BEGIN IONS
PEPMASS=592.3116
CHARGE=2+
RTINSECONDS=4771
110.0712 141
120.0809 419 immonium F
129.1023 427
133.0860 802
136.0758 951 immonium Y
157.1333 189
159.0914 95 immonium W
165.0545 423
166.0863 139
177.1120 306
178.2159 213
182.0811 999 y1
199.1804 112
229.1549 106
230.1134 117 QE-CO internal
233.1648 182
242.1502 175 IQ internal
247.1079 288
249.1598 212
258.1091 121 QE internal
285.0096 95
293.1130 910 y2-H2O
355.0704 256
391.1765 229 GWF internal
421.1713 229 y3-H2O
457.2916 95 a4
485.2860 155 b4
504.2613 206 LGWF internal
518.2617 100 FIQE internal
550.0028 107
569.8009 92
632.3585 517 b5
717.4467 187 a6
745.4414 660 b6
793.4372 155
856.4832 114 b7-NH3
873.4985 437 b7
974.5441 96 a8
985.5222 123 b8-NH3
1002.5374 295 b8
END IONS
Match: KLGWFIQEY
Reliability: 0.99
Mass error: +1.1 ppm; Matched intensity: 63%; Bonds covered: 5 of 8; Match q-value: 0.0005; Organism: Homo sapiens; Order not shown by the fragments: K1-W4

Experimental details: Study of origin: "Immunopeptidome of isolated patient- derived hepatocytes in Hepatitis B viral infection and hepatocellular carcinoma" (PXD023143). Sample origin: Homo sapiens. Recorded for this sample: extract: HLA-I bound peptides (immunoprecipitation). Peptides analyzed as is, no protease digest. How were the spectra acquired? On Orbitrap Fusion Lumos, using HCD.